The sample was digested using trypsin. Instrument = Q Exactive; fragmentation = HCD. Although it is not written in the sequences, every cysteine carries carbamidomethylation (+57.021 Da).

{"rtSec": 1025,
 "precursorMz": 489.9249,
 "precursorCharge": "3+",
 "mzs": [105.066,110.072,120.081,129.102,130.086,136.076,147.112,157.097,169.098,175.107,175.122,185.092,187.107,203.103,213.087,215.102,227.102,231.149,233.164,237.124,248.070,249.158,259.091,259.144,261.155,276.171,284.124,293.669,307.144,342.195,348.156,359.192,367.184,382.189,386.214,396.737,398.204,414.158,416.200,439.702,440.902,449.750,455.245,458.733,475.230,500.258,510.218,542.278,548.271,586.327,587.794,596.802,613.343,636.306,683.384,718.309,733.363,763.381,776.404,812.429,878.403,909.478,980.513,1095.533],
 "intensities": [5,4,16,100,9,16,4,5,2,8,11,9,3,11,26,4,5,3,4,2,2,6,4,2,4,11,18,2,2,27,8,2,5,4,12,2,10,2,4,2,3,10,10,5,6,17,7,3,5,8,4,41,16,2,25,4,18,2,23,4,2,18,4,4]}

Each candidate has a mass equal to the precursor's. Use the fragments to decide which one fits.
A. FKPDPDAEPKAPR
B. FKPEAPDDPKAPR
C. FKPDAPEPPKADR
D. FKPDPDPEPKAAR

It is C, FKPDAPEPPKADR.

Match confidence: high
Peak assignments: y1 175.122 | y5 586.327 | y5 2+ 293.669 | y6 683.384 | y6 2+ 342.195 | y7 812.429 | y8 909.478 | y8 2+ 455.245 | y9 980.513 | y10 1095.533 | y10 2+ 548.271 | y11 2+ 596.802 | y12 3+ 440.902 | b2 276.171 | y7-NH3 2+ 398.204 | y11-H2O 2+ 587.794 | b2-NH3 259.144 | internal-PDA 284.124 | internal-PDAPE 510.218 | F immonium 120.081